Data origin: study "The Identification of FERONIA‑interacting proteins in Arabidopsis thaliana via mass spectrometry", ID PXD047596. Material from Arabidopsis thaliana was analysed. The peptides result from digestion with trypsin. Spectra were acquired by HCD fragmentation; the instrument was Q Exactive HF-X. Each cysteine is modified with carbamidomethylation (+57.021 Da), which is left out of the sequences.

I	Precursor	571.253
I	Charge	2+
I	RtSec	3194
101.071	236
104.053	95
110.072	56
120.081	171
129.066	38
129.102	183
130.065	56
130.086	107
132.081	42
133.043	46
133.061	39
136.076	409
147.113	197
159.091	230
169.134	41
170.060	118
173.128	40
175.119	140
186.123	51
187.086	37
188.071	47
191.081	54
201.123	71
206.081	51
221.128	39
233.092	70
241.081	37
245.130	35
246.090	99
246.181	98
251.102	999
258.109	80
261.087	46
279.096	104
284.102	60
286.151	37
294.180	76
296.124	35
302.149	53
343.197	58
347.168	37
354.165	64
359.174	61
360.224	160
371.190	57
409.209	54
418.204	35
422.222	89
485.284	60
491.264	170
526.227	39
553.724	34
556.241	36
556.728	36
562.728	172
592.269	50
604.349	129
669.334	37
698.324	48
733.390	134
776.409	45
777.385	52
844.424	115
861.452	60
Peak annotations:
mz,ion
147.113,y1
294.180,y2
409.209,y3
556.241,y4
669.334,y5
129.102,y1-18
130.086,y1-17
284.102,b2-17
104.053,M immonium
120.081,F immonium
159.091,W immonium
Shortlist:
1. WNGDIM(ox)DFK (confidence 99%)
PTMs: oxidation on M6
Chemical formula: C51H72N12O16S
Calculated monoisotopic mass: 1140.4910 Da
Matched intensity: 20%
Bond coverage: 5 of 8
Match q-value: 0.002
Protein: ABC transporter F family member 1 (ABCF1, Q9FJH6)
Protein positions: 576-584
Protein's organism: Arabidopsis thaliana
Measured neutral mass: 1140.491 Da
Order not shown by the fragments: W1-D4